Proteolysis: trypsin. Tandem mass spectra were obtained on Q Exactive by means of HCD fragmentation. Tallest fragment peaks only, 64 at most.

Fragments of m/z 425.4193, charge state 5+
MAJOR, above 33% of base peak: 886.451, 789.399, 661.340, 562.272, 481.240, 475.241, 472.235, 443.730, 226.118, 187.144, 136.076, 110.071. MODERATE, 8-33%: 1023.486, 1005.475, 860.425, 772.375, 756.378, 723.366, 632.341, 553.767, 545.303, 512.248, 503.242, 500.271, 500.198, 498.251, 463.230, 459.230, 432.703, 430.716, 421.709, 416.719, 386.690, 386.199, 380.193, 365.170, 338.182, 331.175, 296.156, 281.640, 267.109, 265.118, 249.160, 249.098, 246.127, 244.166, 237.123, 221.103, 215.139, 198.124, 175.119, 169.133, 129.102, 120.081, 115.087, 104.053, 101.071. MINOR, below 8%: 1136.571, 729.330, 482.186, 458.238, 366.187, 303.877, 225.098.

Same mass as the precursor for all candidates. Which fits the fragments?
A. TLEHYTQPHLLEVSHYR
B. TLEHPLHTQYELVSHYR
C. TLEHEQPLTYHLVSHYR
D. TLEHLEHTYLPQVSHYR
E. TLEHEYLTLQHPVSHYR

D = TLEHLEHTYLPQVSHYR. Matched b and y ions by option: 9 for A, 9 for B, 9 for C, 17 for D and 9 for E.

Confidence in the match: very high
Annotated peaks:
imm. Q: 101.071
imm. H: 110.071
imm. Y: 136.076
y1: 175.119
a2: 187.144
internal PQ-CO: 198.124
b2: 215.139
internal SH: 225.098
internal PQ: 226.118
internal TY-CO: 237.123
internal EH-H2O: 249.098
internal TY: 265.118
internal EH: 267.109
y4^2+: 281.640
y7^3+: 296.156
y5^2+: 331.175
y2: 338.182
internal LEH: 380.193
y6-H2O^2+: 386.199
y6-NH3^2+: 386.690
b7-H2O^2+: 421.709
b7^2+: 430.716
y7^2+: 443.730
b4-H2O: 463.230
b8-H2O^2+: 472.235
y3: 475.241
b4: 481.240
y8^2+: 500.271
b9-H2O^2+: 553.767
y4: 562.272
y5: 661.340
b6: 723.366
y12-H2O^2+: 756.378
y6-NH3: 772.375
y6: 789.399
b7: 860.425
y7: 886.451